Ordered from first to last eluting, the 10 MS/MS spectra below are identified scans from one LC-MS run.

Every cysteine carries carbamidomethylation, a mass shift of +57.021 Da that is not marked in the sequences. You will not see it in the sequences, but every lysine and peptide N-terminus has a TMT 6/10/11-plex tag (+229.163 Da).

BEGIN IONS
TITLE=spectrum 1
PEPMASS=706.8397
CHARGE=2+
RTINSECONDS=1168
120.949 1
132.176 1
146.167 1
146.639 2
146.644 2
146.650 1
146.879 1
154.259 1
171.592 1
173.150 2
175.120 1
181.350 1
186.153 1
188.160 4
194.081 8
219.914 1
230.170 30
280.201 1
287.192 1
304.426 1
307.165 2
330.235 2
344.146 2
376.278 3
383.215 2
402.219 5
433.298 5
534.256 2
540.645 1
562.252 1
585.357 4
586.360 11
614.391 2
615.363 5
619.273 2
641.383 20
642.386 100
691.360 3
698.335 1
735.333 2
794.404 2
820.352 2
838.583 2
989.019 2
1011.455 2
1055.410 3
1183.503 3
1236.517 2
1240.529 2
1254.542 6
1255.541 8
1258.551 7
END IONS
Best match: GDCGGSGCGK
ID confidence: good
Calculated monoisotopic mass: 1411.6590 Da
Bond coverage: 7 of 9
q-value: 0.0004
Protein's organism: Mus musculus
Precursor neutral mass: 1411.665 Da
Peak annotations: tag ion at 230.170, b2 at 402.219, y2 at 433.298, y1 at 376.278, a3 at 534.256, y8 at 1011.455, b7 at 820.352, b4 at 619.273, y6 at 794.404, b3 at 562.252, b1 at 287.192

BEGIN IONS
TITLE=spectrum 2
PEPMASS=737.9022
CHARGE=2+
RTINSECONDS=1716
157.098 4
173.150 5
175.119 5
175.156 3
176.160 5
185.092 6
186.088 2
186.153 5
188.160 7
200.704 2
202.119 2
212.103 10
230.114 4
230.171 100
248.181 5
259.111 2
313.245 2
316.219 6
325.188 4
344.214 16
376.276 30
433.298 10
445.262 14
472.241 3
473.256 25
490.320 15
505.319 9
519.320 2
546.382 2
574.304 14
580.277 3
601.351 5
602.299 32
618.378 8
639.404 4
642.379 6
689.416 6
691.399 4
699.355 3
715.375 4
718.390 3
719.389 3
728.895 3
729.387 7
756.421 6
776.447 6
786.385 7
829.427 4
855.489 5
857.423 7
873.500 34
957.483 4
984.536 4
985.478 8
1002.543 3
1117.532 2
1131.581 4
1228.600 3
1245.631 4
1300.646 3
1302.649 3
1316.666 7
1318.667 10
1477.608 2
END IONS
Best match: NEEPSAQGGK
ID confidence: firm
Calculated monoisotopic mass: 1473.7829 Da
Bond coverage: 9 of 9
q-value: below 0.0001
Protein's organism: Mus musculus
Precursor neutral mass: 1473.790 Da
Peak annotations: tag ion at 230.171, y7 at 873.500, b3 at 602.299, y1 at 376.276, b2 at 473.256, b1 at 344.214, y3 at 490.320, a3 at 574.304, a2 at 445.262, y2 at 433.298, y4 at 618.378, b7 at 985.478, b5 at 786.385, precursor-NH3++ at 729.387, b6 at 857.423, PS internal at 185.092, y5 at 689.416, y6 at 776.447, a1 at 316.219, y7-H2O at 855.489, y4-NH3 at 601.351, PS-CO internal at 157.098, a6 at 829.427, y8-H2O at 984.536, y9 at 1131.581, a7 at 957.483, b4 at 699.355, precursor-H2O++ at 728.895, y8 at 1002.543, QG internal at 186.088

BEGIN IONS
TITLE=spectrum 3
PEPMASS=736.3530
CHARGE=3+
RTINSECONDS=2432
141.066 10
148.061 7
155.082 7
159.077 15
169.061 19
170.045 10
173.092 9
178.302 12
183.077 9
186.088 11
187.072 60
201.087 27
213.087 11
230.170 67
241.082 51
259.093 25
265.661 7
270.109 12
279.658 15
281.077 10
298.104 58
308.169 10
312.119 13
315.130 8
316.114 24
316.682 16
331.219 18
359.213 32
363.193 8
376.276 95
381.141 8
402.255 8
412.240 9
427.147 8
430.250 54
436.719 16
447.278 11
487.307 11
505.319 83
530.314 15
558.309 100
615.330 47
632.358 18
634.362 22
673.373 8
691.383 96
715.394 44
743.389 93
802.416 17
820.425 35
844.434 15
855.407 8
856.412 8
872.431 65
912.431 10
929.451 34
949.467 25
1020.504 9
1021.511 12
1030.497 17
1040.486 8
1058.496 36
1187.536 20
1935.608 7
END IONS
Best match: EAQGQEGEEAEEGEEK
ID confidence: firm
Calculated monoisotopic mass: 2206.0279 Da
Bond coverage: 15 of 15
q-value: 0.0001
Protein's organism: Mus musculus
Precursor neutral mass: 2206.037 Da
Peak annotations: b3 at 558.309, y4 at 691.383, y1 at 376.276, b5 at 743.389, y2 at 505.319, tag ion at 230.170, b6 at 872.431, EG internal at 187.072, EGE-H2O internal at 298.104, b2 at 430.250, EE-H2O internal at 241.082, b4 at 615.330, a5 at 715.394, b8 at 1058.496, y5 at 820.425, b7 at 929.451, b1 at 359.213, EA internal at 201.087, y6 at 949.467, EE internal at 259.093, EGE internal at 316.114, y3 at 634.362, b9 at 1187.536, EG-H2O internal at 169.061, a1 at 331.219, a8 at 1030.497, y5-H2O at 802.416, a3 at 530.314, a6 at 844.434, EG-CO internal at 159.077, QG internal at 186.088, y2-H2O at 487.307, b7-NH3 at 912.431, EA-CO internal at 173.092, EA-H2O internal at 183.077, y7 at 1020.504, b2-H2O at 412.240, GQE internal at 315.130, b8-H2O at 1040.486, b6-NH3 isotope at 856.412, a2 at 402.255, y4-H2O at 673.373, b6-NH3 at 855.407

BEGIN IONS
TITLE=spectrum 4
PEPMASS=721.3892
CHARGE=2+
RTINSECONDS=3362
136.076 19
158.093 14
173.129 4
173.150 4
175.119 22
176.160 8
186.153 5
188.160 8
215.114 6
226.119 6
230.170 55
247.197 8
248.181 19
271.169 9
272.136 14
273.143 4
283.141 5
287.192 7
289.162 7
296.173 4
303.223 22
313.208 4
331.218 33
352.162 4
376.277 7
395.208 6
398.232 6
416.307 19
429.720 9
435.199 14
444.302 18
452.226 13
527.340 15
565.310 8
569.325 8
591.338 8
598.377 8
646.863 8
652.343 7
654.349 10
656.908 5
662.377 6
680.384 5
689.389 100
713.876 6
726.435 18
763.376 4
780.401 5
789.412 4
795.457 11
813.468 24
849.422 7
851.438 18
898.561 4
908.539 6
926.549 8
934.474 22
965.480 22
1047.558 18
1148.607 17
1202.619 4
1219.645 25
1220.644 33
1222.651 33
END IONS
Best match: TLM[+15.9949]AQSIYGGR
ID confidence: firm
Calculated monoisotopic mass: 1440.7598 Da
Bond coverage: 9 of 10
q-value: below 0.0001
Protein's organism: Mus musculus
Precursor neutral mass: 1440.764 Da
Peak annotations: precursor-CH4SO++ at 689.389, tag ion at 230.170, b1 at 331.218, b6-CH4SO at 813.468, y9-CH4SO at 934.474, a1 at 303.223, y1 at 175.119, immonium Y at 136.076, a2 at 416.307, y10-CH4SO at 1047.558, b2 at 444.302, y8 at 851.438, b5-CH4SO at 726.435, b3-CH4SO at 527.340, y4-NH3 at 435.199, y1-NH3 at 158.093, y3-NH3 at 272.136, y4 at 452.226, b3 at 591.338, b4-CH4SO at 598.377, y5 at 565.310, b7-CH4SO at 926.549, y3 at 289.162, y6 at 652.343, y2-NH3 at 215.114, b4 at 662.377, y7 at 780.401, y7-NH3 at 763.376

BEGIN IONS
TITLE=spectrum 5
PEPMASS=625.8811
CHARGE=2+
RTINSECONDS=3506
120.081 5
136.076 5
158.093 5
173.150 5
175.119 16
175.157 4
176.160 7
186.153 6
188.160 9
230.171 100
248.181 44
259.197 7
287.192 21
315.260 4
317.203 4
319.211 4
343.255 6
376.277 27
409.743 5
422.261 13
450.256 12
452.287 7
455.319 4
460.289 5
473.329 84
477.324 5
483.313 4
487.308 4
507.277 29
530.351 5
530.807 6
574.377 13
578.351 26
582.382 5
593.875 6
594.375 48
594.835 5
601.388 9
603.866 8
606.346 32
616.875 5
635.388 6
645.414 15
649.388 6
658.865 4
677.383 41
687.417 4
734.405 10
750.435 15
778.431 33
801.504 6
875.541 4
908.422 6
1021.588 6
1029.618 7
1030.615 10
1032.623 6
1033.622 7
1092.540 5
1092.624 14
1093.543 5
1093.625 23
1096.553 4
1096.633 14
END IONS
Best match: GYGVATPK
ID confidence: firm
Calculated monoisotopic mass: 1249.7436 Da
Bond coverage: 7 of 7
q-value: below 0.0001
Precursor neutral mass: 1249.748 Da
Peak annotations: tag ion at 230.171, y2 at 473.329, b5 at 677.383, b6 at 778.431, b4 at 606.346, b3 at 507.277, y1 at 376.277, a4 at 578.351, b1 at 287.192, y4 at 645.414, a6 at 750.435, y3 at 574.377, a2 at 422.261, b2 at 450.256, a1 at 259.197, a5 at 649.388, y6 at 801.504, immonium Y at 136.076, precursor-H2O++ at 616.875, y2-H2O at 455.319

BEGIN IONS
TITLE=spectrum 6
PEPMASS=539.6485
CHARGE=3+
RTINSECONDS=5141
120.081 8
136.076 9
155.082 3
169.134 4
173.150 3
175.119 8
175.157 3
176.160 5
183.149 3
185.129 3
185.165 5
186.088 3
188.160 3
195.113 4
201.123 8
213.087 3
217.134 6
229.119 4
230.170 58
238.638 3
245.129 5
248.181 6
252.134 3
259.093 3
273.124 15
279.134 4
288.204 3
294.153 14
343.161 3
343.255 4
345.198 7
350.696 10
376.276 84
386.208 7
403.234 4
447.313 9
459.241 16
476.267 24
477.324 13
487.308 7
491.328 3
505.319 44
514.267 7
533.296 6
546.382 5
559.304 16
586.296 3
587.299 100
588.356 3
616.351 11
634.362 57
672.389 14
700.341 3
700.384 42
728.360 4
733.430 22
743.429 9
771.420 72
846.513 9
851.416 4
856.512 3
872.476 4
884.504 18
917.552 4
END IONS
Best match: DNQLALVEEK
ID confidence: firm
Calculated monoisotopic mass: 1615.9187 Da
Bond coverage: 9 of 9
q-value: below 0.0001
Protein's organism: Mus musculus
Precursor neutral mass: 1615.924 Da
Peak annotations: b3 at 587.299, y1 at 376.276, b5 at 771.420, tag ion at 230.170, y3 at 634.362, y2 at 505.319, b4 at 700.384, y4 at 733.430, b6 at 884.504, a3 at 559.304, b2 at 459.241, a4 at 672.389, y3-H2O at 616.351, y5 at 846.513, a5 at 743.429, VE-CO internal at 201.123, y2-H2O at 487.308, b1 at 345.198, VE internal at 229.119, y6 at 917.552, EE internal at 259.093, LA internal at 185.129, a6 at 856.512

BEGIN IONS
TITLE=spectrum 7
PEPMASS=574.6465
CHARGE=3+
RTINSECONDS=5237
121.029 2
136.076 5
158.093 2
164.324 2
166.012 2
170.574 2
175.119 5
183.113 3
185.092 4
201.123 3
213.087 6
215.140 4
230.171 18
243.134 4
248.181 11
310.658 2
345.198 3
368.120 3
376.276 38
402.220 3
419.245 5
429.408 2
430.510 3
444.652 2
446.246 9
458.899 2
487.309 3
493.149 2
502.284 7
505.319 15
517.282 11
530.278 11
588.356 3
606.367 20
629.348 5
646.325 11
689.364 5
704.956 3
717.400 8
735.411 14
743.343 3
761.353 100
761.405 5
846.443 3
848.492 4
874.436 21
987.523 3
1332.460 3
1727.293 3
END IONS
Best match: SEAEDILETEK
ID confidence: firm
Calculated monoisotopic mass: 1720.9137 Da
Bond coverage: 9 of 10
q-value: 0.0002
Protein's organism: Mus musculus
Precursor neutral mass: 1720.918 Da
Peak annotations: b5 at 761.353, y1 at 376.276, b6 at 874.436, y3 at 606.367, tag ion at 230.171, y2 at 505.319, y4 at 735.411, b3 at 517.282, b4 at 646.325, b2 at 446.246, y4-H2O at 717.400, y5 at 848.492, LE-CO internal at 215.140, LE internal at 243.134, y2-H2O at 487.309, b7 at 987.523, a6 at 846.443, y3-H2O at 588.356, b5-H2O at 743.343

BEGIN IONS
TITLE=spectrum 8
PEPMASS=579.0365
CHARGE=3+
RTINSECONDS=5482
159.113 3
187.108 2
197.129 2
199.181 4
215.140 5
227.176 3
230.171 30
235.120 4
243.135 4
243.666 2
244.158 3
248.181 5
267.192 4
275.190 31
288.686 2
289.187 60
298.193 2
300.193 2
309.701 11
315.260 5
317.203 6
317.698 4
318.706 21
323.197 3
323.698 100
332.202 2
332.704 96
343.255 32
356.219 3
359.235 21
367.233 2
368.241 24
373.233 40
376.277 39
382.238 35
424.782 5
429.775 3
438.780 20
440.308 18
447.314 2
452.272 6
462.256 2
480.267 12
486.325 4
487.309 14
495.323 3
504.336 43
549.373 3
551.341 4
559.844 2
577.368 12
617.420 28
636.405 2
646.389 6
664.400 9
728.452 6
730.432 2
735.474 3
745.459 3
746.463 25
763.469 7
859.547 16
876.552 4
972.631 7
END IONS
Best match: LPHSVLLEIQK
ID confidence: firm
Calculated monoisotopic mass: 1734.0809 Da
Bond coverage: 10 of 10
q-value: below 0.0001
Protein's organism: Mus musculus
Precursor neutral mass: 1734.088 Da
Peak annotations: b4-H2O++ at 323.698, b4++ at 332.704, b3++ at 289.187, y2 at 504.336, b5-H2O++ at 373.233, y1 at 376.277, b5++ at 382.238, b1 at 343.255, tag ion at 230.171, y3 at 617.420, y4 at 746.463, b6++ at 438.780, b2 at 440.308, y5 at 859.547, y2-NH3 at 487.309, b3 at 577.368, b4 at 664.400, b5 at 763.469, y6 at 972.631, y4-H2O at 728.452, b4-H2O at 646.389, a1 at 315.260, LE-CO internal at 215.140, LE internal at 243.135, PH internal at 235.120, y2-H2O at 486.325, LL-CO internal at 199.181, b6 at 876.552, LL internal at 227.176, a3 at 549.373, a5 at 735.474, b5-H2O at 745.459, SV-CO internal at 159.113, LLE internal at 356.219, y2-NH3++ at 244.158, b6-H2O++ at 429.775, b7++ at 495.323, SV internal at 187.108, a4 at 636.405, b8++ at 559.844, SVL internal at 300.193

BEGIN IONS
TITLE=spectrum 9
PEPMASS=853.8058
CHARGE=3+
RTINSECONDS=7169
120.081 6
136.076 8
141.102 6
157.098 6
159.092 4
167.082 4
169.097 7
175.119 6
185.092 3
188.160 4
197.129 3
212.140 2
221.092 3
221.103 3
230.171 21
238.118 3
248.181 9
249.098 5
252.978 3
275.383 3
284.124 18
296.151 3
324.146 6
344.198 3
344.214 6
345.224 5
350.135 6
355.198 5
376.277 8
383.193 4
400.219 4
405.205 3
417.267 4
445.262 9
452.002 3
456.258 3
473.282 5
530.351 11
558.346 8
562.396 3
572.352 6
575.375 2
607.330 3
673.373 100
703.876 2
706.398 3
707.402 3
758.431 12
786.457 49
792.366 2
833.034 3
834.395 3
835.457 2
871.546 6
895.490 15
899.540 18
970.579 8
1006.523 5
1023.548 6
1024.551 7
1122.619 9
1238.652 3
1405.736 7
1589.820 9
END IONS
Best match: NTLDLIAPSPADVQHWVQGLR
ID confidence: firm
Calculated monoisotopic mass: 2558.3808 Da
Bond coverage: 16 of 20
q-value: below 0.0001
Protein's organism: Mus musculus
Precursor neutral mass: 2558.396 Da
Peak annotations: b4 at 673.373, b5 at 786.457, tag ion at 230.171, b6 at 899.540, PAD internal at 284.124, y7 at 895.490, y6 at 758.431, a3 at 530.351, b2 at 445.262, y14 at 1589.820, y9 at 1122.619, b3 at 558.346, b7 at 970.579, y12 at 1405.736, y8 isotope at 1024.551, AP internal at 169.097, y8 at 1023.548, y1 at 175.119, a6 at 871.546, y5 at 572.352, AP-CO internal at 141.102, HW internal at 324.146, PS-CO internal at 157.098, b1 at 344.214, y4 at 473.282, y8-NH3 at 1006.523, y3 at 345.224, PADV internal at 383.193, PS-H2O internal at 167.082, a2 at 417.267, immonium W at 159.092, HW-CO internal at 296.151, y4-NH3 at 456.258, PS internal at 185.092

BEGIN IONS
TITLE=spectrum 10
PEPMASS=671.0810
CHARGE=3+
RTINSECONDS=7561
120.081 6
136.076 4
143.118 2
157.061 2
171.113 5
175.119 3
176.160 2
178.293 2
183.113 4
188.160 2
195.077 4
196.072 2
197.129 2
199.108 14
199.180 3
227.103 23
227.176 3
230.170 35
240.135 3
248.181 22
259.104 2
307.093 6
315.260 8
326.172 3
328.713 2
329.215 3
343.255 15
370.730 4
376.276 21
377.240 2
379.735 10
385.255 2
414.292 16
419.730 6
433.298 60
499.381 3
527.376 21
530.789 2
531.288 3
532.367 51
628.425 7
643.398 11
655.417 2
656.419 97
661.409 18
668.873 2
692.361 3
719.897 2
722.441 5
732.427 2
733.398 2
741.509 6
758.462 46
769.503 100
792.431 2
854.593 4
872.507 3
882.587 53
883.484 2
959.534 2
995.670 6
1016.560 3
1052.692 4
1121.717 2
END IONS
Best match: IALELLIGSNPEVGK
ID confidence: firm
Calculated monoisotopic mass: 2010.2131 Da
Bond coverage: 14 of 14
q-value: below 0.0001
Protein's organism: Mus musculus
Precursor neutral mass: 2010.221 Da
Peak annotations: b5 at 769.503, b4 at 656.419, y2 at 433.298, b6 at 882.587, y3 at 532.367, y5 at 758.462, tag ion at 230.170, PE internal at 227.103, b3 at 527.376, y1 at 376.276, y4 at 661.409, b2 at 414.292, b1 at 343.255, PE-CO internal at 199.108, y4-H2O at 643.398, y5++ at 379.735, a1 at 315.260, a4 at 628.425, a5 at 741.509, b7 at 995.670, IG internal at 171.113, a6 at 854.593, b8 at 1052.692, y5-H2O++ at 370.730, y8 at 1016.560, PEV internal at 326.172, LL-CO internal at 199.180, a3 at 499.381, y6 at 872.507, LL internal at 227.176, IG-CO internal at 143.118, GSN internal at 259.104, b9-H2O at 1121.717, y7 at 959.534

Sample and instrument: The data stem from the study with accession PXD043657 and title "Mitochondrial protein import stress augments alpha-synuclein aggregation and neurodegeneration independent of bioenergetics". Organism(s): Mus musculus. Sample conditions: material: spinal cord, Triton X-100 insoluble fraction; extract: 0.5% Triton X-100 insoluble fraction. Digested with trypsin. The experiment used Orbitrap Fusion Lumos as its mass spectrometer.